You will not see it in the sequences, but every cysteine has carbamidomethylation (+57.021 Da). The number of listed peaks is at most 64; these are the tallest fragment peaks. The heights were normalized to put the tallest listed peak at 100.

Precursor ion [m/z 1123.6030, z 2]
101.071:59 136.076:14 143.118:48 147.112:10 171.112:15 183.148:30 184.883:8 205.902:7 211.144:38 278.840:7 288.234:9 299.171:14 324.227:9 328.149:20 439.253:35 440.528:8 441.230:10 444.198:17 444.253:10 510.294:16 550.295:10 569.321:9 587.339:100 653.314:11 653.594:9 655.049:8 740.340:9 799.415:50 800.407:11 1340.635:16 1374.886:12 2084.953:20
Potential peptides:
  GIQPLLDAVTYYLPDPTEIK - fairly high
Mods: none | Mass error: +1.4 ppm | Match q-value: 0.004 | Protein: Elongation factor G (fusA, A0A0B7GY56) | Residues: 266-285 | Neutral mass: 2245.191 Da | Order taken from the database: G1-I2, P4-L13, P14-D15, P16-I19
What each peak is: 147.112 (y1); 587.339 (y5); 799.415 (y7); 171.112 (b2); 299.171 (b3); 569.321 (y5-H2O); 143.118 (a2); 324.227 (internal-PLL); 328.149 (internal-PTE); 439.253 (internal-PLLD); 441.230 (internal-PTEI); 510.294 (internal-PLLDA); 653.314 (internal-PDPTEI); 101.071 (imm. Q); 136.076 (imm. Y)

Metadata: Sample conditions: material: cell pellet. Proteins were proteolysed with trypsin. Which instrument? Q Exactive.